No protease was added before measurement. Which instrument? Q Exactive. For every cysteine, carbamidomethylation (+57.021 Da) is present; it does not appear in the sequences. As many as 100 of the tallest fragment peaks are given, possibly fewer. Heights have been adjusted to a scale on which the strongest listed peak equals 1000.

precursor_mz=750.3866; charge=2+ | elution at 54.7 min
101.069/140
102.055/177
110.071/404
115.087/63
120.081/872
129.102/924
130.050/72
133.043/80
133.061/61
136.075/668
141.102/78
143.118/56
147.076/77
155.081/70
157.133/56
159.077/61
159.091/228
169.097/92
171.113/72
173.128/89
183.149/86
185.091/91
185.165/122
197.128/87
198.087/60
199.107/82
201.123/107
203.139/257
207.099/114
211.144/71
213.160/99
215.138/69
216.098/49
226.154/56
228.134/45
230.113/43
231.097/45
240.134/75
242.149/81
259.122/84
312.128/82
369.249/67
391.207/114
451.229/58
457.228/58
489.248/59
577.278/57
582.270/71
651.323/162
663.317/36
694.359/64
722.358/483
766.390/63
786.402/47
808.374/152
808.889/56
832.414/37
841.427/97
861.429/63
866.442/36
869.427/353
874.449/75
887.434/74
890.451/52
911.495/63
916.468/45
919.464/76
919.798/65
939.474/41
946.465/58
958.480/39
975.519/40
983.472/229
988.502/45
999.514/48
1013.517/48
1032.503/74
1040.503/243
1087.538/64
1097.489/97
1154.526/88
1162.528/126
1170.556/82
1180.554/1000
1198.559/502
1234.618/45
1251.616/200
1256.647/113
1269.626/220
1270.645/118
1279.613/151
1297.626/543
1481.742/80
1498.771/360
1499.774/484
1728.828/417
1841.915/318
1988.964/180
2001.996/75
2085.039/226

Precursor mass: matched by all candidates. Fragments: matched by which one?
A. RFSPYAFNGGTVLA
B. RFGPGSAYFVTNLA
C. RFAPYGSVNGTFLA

Option A: RFSPYAFNGGTVLA.

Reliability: 99%
Peak assignments: 203.14 = y2 | 391.21 = b3 | 651.32 = b5 | 722.36 = b6 | 869.43 = b7 | 983.47 = b8 | 1040.50 = b9 | 1198.56 = b11 | 1297.63 = b12 | 832.41 = y9-17 | 1180.55 = b11-18 | 1279.61 = b12-18 | 841.43 = a7 | 1269.63 = a12 | 198.09 = GGT-18 internal | 216.10 = GGT internal | 120.08 = imm(F) | 136.08 = imm(Y)